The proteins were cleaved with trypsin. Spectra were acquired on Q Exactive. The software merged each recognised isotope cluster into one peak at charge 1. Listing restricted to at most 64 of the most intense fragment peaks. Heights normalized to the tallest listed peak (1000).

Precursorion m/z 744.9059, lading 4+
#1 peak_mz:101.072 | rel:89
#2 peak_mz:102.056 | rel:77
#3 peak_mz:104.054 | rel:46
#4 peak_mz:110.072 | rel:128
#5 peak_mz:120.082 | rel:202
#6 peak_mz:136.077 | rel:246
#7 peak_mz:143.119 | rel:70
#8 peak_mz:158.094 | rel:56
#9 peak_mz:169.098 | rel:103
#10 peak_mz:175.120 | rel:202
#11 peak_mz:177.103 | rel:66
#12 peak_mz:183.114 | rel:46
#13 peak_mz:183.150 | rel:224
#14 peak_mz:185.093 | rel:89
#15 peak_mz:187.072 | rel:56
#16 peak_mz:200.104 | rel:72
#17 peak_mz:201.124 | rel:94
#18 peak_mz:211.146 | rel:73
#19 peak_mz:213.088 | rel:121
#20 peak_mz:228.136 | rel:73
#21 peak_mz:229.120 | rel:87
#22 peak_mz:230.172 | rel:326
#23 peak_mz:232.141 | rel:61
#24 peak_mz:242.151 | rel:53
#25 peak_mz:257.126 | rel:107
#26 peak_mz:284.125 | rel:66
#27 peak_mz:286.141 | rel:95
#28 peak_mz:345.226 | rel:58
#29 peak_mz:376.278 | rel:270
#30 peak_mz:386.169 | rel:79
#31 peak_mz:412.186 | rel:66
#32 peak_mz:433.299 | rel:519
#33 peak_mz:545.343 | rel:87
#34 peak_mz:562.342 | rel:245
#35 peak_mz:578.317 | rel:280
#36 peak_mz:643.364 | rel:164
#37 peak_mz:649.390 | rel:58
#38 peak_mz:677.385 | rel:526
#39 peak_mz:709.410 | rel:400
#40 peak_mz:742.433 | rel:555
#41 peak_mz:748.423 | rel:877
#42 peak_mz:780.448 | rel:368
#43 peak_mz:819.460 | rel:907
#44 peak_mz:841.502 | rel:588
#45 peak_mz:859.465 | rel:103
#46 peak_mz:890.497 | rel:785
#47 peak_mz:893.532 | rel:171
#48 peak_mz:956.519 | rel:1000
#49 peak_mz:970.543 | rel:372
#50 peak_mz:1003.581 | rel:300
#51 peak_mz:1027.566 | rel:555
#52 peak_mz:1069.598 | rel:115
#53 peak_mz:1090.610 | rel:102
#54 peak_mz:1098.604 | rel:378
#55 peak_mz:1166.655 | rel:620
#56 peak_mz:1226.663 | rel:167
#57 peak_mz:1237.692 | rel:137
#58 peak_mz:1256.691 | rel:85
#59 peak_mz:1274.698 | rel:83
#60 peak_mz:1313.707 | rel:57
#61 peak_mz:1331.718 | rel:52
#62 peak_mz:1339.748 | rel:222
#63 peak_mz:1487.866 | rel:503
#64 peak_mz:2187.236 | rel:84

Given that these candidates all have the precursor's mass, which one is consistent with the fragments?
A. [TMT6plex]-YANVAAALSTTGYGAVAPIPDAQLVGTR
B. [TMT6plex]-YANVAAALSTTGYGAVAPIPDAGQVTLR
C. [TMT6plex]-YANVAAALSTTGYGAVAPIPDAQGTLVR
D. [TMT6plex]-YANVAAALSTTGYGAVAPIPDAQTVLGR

[TMT6plex]-YANVAAALSTTGYGAVAPIPDAQTVLGR, listed as D.

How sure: 99%
Assignments:
956.519 → y9
819.460 → b6
748.423 → b5
890.497 → b7
1166.655 → y11
677.385 → b4
230.172 → whole tag
1003.581 → b8
578.317 → b3
136.077 → immonium Y
183.150 → PI-CO internal
175.120 → y1
1237.692 → y12
213.088 → PD internal
1069.598 → y10
169.098 → AP internal
859.465 → y8
1090.610 → b9
201.124 → LS internal
101.072 → immonium Q
185.093 → PD-CO internal
545.343 → y5
1274.698 → b11-H2O
228.136 → GAV internal
211.146 → PI internal
200.104 → AQ internal
284.125 → PDA internal
412.186 → PDAQ internal
232.141 → y2
345.226 → y3
649.390 → a4
158.094 → y1-NH3
187.072 → DA internal
242.151 → VAA internal
1331.718 → b12-H2O
183.114 → LS-H2O internal